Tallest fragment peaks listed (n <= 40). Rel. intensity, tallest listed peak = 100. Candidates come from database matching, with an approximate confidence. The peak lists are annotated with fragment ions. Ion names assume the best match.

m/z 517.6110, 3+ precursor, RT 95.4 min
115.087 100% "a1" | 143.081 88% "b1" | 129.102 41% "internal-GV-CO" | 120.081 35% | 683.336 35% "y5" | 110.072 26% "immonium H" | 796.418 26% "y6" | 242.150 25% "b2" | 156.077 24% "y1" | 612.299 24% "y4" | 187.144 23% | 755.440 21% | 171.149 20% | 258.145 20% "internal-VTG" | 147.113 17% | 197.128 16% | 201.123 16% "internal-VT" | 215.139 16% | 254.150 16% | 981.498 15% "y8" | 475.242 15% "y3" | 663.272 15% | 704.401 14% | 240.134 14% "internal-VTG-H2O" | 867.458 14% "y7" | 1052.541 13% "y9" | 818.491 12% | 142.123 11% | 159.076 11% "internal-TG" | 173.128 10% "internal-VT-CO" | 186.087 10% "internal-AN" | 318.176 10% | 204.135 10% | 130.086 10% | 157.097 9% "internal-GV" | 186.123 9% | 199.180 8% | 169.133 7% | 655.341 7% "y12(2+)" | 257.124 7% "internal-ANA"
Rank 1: [Carbamyl]-VVTGVANALAHRYH 0.85
Modifications: carbamylation on the N-terminus | Elemental formula: C68H107N23O19 | Theoretical neutral mass: 1549.8114 Da | Share of listed intensity explained: 67% | Protein match: Hemoglobin fetal subunit beta (P02081) | Location: 132-145 | Protein's organism: Bos taurus | Measured neutral mass: 1549.811 Da

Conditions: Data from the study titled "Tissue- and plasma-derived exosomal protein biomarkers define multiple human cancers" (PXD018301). Species listed for the study: Homo sapiens and Mus musculus. Recorded for this sample: strain: Pan02 (pancreatic cancer cell line); material: exosomes from cell culture supernatant; extract: sequential ultracentrifugation, tryptic digest. Proteins were cut into peptides with trypsin. Fragmentation technique: HCD.